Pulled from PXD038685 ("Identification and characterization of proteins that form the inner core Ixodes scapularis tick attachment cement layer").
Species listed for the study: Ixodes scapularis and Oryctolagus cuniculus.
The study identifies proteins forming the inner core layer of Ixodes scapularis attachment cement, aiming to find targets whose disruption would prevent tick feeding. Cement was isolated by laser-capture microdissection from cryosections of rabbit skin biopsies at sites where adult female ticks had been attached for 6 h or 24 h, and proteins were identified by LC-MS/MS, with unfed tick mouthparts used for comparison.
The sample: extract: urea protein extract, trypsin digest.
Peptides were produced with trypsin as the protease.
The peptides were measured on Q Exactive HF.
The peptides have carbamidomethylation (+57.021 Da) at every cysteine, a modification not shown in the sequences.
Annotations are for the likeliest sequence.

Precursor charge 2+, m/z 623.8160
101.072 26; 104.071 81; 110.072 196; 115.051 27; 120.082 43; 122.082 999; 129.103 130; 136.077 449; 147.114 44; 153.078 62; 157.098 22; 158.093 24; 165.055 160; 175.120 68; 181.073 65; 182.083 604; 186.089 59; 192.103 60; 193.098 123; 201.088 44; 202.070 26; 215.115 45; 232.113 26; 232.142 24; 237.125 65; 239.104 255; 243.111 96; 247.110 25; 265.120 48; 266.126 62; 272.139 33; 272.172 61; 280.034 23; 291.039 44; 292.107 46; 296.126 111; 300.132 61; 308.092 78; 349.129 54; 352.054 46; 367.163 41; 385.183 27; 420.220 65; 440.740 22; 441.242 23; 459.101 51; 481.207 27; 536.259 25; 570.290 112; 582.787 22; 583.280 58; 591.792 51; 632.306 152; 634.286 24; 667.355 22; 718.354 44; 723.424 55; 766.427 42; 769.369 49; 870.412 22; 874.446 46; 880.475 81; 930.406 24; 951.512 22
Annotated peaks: 110.072 -> immonium H | 136.077 -> immonium Y | 182.083 -> y1 | 186.089 -> internal-GGA | 239.104 -> y2 | 243.111 -> internal-GGAG | 296.126 -> y3 | 367.163 -> y4 | 440.740 -> b9^2 | 441.242 -> b9^2 13C | 481.207 -> y6 | 667.355 -> b6 | 766.427 -> b7 | 880.475 -> b9 | 951.512 -> b10
Candidate: K[Carbamyl]THGTVVGGAGGY (very weak, 15%); [Carbamyl]-KTHGTVVGGAGGY (very weak, 10%); other (moderate, 75%)